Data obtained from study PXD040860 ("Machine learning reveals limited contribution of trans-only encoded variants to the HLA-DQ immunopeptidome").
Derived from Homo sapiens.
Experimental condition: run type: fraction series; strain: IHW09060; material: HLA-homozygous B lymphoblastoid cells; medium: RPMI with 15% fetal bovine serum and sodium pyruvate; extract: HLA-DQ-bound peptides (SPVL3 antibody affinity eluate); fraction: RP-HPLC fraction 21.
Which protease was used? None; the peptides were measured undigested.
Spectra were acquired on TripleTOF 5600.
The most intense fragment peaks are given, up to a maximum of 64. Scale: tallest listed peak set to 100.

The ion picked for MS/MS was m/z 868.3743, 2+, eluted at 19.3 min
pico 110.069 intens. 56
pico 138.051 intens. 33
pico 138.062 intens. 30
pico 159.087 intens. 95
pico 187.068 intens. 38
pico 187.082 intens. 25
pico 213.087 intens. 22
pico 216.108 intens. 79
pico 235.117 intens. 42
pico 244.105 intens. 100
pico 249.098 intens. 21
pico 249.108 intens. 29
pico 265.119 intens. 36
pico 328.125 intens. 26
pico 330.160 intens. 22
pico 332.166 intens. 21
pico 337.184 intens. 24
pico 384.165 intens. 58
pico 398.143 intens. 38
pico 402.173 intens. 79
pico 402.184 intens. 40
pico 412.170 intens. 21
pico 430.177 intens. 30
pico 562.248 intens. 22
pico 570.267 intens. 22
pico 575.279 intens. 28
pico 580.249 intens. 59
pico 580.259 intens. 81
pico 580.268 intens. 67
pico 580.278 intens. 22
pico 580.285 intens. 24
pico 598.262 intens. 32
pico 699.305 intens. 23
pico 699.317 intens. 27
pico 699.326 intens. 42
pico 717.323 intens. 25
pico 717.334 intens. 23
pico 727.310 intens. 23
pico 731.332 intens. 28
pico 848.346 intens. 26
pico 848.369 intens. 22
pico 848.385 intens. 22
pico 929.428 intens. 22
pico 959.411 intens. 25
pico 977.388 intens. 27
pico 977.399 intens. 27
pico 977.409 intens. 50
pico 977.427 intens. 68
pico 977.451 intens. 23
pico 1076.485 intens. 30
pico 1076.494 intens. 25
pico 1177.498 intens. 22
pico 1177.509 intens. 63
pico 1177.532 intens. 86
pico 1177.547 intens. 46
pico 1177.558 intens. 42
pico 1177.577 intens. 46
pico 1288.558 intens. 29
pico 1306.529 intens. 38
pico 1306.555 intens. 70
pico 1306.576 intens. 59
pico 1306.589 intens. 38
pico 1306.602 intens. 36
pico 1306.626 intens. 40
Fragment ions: 249.108 = y2 | 412.170 = y3 | 580.259 = y5 | 717.323 = y6 | 848.369 = y7 | 977.399 = y8 | 1076.485 = y9 | 1177.509 = y10 | 1306.555 = y11 | 187.068 = b2 | 430.177 = b4 | 562.248 = y5-18 | 699.305 = y6-18 | 959.411 = y8-18 | 1288.558 = y11-18 | 402.173 = a4 | 330.160 = int ETV | 398.143 = int EMH | 110.069 = immonium H
Assignment: GEGWETVEMHPAYTE (confidence 0.99)
Molecular formula: C76H106N18O27S; Theoretical neutral mass: 1734.7196 Da; Mass error: +8.3 ppm; Intensity explained: 29%; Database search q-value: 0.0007; Taxon: Homo sapiens; Observed mass: 1734.734 Da; Residues whose order the peaks leave open: G1-E2, G3-W4, P11-A12, T14-E15